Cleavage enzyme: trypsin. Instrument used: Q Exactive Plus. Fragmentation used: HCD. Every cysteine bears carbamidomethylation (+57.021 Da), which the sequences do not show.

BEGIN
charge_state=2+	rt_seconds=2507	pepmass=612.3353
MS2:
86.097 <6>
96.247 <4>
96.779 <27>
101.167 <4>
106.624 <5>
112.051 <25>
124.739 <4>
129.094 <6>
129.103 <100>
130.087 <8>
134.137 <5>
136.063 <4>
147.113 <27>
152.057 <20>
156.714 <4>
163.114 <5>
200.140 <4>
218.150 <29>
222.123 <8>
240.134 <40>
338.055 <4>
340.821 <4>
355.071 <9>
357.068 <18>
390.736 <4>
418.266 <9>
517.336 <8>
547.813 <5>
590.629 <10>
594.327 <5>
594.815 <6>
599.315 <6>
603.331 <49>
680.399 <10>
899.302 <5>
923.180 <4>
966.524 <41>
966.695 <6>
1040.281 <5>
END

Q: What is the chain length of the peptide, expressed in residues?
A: 11 amino acid residues.

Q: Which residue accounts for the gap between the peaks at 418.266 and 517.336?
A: The gap equals 99.070 and corresponds to valine (V), which has a residue mass of 99.068.

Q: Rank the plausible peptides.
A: EKGTQYVSIAK - 99%

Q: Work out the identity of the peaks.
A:
147.113 y1
218.150 y2
418.266 y4
517.336 y5
680.399 y6
966.524 y9
547.813 y10++
129.103 y1-H2O
130.087 y1-NH3
200.140 y2-H2O
240.134 b2-H2O
603.331 prec-H2O++
86.097 Imm-L/I